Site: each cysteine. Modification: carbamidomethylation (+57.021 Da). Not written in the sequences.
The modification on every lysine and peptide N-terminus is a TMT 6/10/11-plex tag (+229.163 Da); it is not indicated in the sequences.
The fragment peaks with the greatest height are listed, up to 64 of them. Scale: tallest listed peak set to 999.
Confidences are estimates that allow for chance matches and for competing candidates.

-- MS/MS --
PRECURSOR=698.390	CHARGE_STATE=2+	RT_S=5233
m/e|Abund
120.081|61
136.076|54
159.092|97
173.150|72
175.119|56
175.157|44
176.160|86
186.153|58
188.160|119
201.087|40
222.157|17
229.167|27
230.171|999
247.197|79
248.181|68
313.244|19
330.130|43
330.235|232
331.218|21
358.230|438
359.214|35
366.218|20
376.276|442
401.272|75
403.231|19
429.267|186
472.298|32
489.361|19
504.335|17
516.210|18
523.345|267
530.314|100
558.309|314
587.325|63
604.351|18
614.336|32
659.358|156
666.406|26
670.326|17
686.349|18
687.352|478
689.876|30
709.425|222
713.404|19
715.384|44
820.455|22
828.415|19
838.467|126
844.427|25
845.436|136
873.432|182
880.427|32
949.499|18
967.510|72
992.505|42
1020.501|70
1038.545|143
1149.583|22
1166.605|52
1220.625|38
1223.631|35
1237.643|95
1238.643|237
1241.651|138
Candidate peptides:
1) QAEEWFK (prob. 0.99)
Modified residues: only the fixed ones; Share of listed intensity explained: 74%; Protein: Neurofilament medium polypeptide (Nefm, P08553); Protein's organism: Mus musculus; Observed mass: 1394.765 Da; Termini: one end was not made by the enzyme
Ion assignments:
y1: 376.276
y2: 523.345
y3: 709.425
y4: 838.467
y5: 967.510
y6: 1038.545
b1: 358.230
b2: 429.267
b3: 558.309
b4: 687.352
b5: 873.432
b6: 1020.501
y4-H2O: 820.455
y5-H2O: 949.499
b4-NH3: 670.326
a1: 330.235
a2: 401.272
a3: 530.314
a4: 659.358
a5: 845.436
a6: 992.505
parent-NH3(2+): 689.876
int(AE): 201.087
int(AEE): 330.130
int(AEEW): 516.210
immonium F: 120.081
immonium W: 159.092
cleaved tag: 230.171

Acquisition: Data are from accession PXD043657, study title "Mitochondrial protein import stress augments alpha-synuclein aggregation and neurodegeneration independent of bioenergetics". The specimen is from Mus musculus. Triton X-100 insoluble spinal cord fraction, EasyPep trypsin/Lys-C digestion, TMT labelling, pooled, high-pH reversed-phase fractionation into 8 fractions, 135 min nanoLC gradient, Orbitrap Fusion Lumos, MS2 at 50k resolution. Sample conditions: material: spinal cord, Triton X-100 insoluble fraction; extract: 0.5% Triton X-100 insoluble fraction. The digesting enzyme was trypsin. MS used: Orbitrap Fusion Lumos.